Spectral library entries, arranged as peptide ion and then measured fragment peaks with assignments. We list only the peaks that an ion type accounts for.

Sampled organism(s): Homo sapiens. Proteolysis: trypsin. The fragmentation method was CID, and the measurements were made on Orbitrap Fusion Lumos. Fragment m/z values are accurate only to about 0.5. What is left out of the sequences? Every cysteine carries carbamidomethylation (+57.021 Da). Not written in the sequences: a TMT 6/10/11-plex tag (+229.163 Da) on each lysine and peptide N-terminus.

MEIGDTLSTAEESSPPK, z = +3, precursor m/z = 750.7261
[
(285.89,17) [y3++]
(376.35,8) [y1]
(473.41,8) [y2]
(474.38,3) [y2 isotope]
(570.46,100) [y3]
(571.44,44) [y3 isotope]
(603.42,3) [b3]
(616.20,20) [b10-H2O++]
(657.49,12) [y4]
(658.47,5) [y4 isotope]
(689.33,7) [b11++]
(744.58,3) [y5]
(775.50,3) [b5]
(788.76,21) [b13-H2O++]
(797.80,13) [b13++]
(831.91,22) [b14-H2O++]
(841.38,11) [b14++]
(989.58,9) [b7]
(1076.61,4) [b8]
(1177.62,3) [b9]
(1248.70,5) [b10]
(1680.86,3) [b14]
]
Match probability: 99%